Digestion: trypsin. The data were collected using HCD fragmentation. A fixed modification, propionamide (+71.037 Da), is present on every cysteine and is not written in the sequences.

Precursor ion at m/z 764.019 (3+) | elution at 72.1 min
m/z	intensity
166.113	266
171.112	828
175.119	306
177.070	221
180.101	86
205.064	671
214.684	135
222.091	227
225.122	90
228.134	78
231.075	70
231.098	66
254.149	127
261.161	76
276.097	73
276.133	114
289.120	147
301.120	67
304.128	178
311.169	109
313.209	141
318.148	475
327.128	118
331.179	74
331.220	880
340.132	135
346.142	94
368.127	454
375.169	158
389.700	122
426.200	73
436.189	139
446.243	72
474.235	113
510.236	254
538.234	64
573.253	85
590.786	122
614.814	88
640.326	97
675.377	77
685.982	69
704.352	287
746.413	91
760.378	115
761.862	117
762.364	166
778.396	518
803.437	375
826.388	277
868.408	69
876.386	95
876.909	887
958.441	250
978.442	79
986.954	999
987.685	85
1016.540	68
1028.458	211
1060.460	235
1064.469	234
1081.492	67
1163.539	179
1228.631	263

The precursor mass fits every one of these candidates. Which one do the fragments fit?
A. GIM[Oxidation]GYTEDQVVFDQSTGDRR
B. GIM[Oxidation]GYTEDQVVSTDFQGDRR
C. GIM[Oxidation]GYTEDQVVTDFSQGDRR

B, which is GIM[Oxidation]GYTEDQVVSTDFQGDRR. The matched b and y ions number 18 for A, 20 for B and 18 for C.

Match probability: 99%
Fragment matches: 166.113 y2^2 | 171.112 b2 | 175.119 y1 | 177.070 M[Oxidation]G-28 internal | 205.064 M[Oxidation]G internal | 228.134 QV internal | 231.098 TE internal | 254.149 b3-64 | 276.133 FQ internal | 311.169 b4-64 | 313.209 y2-18 | 318.148 b3 | 331.220 y2 | 368.127 M[Oxidation]GY internal | 375.169 b4 | 389.700 y6^2 | 446.243 y3 | 474.235 b5-64 | 510.236 a5 | 538.234 b5 | 590.786 y10^2 | 640.326 y11^2 | 704.352 y12^2 | 760.378 y6-18 | 761.862 y13^2 | 762.364 y13^2 13C | 778.396 y6 | 826.388 y14^2 | 876.386 y7-17 | 876.909 y15^2 | 958.441 y16^2 | 978.442 y17-17^2 | 986.954 y17^2 | 1060.460 y18^2 | 1064.469 y9-17 | 1081.492 y9 | 1163.539 y10-17